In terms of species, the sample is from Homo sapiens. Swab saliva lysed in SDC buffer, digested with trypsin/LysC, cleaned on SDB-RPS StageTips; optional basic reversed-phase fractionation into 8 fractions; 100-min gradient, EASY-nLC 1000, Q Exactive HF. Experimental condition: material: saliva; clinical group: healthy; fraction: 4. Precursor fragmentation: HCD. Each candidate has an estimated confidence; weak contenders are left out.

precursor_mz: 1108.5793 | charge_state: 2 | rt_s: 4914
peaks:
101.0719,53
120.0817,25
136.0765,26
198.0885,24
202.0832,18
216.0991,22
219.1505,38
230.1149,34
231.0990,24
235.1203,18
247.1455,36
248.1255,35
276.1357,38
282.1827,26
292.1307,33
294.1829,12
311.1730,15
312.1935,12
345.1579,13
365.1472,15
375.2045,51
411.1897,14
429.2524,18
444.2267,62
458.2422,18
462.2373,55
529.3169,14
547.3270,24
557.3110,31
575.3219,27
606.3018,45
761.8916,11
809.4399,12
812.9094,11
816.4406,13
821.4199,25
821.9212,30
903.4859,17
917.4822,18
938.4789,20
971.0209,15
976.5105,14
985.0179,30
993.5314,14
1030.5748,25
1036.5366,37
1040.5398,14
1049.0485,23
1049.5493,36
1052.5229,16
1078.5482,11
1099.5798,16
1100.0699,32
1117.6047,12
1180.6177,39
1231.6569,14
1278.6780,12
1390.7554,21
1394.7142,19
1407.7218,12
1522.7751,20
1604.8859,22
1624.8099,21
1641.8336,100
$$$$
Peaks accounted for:
248.13	y2
411.19	y3
1036.54	y9
1278.68	y11
1407.72	y12
1641.83	y14
821.42	y14++
247.15	b2
375.20	b3
462.24	b4
575.32	b5
809.44	b7
938.48	b8
1052.52	b9
1180.62	b10
1390.76	b12
1604.89	b14
903.49	b16++
985.02	b17++
1049.05	b18++
230.11	y2-H2O
231.10	y2-NH3
1624.81	y14-NH3
812.91	y14-NH3++
444.23	b4-H2O
557.31	b5-H2O
976.51	b17-NH3++
1040.54	b18-NH3++
219.15	a2
547.33	a5
1099.58	prec-H2O++
1100.07	prec-NH3++
198.09	internal QS-H2O
202.08	internal SN
216.10	internal QS
235.12	internal PH
276.14	internal FQ
292.13	internal YQ
294.18	internal PLT-H2O
312.19	internal PLT
365.15	internal SNY
606.30	internal PHENK
101.07	Imm-Q
120.08	Imm-F
136.08	Imm-Y
821.92	y14++ isotope
1049.55	b18++ isotope
Assignment: VFQSLPHENKPLTLSNYQT (99%)
PTMs: none
Formula: C100H154N26O31
Calculated mass: 2215.1273 Da
Intensity explained: 83%
Bond coverage: 13 of 18
Source protein: Cystatin-B (CSTB, P04080)
Species: Homo sapiens
Order not fixed by the main ion series: V1-F2, P6-H7, P11-L12, T13-L14, S15-N16